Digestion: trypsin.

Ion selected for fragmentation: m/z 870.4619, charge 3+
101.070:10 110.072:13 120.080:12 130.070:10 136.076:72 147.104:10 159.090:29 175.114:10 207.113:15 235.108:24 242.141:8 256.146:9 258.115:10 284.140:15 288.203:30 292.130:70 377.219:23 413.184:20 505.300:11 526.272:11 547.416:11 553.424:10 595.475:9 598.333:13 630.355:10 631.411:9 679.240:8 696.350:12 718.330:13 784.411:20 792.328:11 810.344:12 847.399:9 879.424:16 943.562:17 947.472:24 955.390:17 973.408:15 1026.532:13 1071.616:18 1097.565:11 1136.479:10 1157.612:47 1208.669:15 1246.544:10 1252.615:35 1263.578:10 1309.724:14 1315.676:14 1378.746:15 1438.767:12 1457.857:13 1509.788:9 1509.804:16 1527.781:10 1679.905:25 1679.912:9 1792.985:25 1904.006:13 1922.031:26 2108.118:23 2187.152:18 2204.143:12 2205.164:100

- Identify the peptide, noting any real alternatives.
  1) YAGLPWELGLAETHQTLVLNDLR [confident, 99%]

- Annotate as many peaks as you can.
  101.070 imm Q, 110.072 imm H, 136.076 imm Y, 159.090 imm W, 207.113 a2, 235.108 b2, 256.146 PW-CO internal, 284.140 PW internal, 288.203 y2, 292.130 b3, 413.184 PWE internal, 630.355 y5, 943.562 y8, 1071.616 y9, 1208.669 y10, 1309.724 y11, 1438.767 y12, 1509.804 y13, 1679.905 y15, 1792.985 y16, 1922.031 y17, 2108.118 y18, 2187.152 y19-H2O, 2205.164 y19

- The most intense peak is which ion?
  m/z 2205.164: y19, the last 19 residues (PWELGLAETHQTLVLNDLR), charge 1+.

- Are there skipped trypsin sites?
  Missed cleavages: none.

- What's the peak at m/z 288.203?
  Peak at m/z 288.203, assigned y2: the last 2 residues (LR), charge 1+.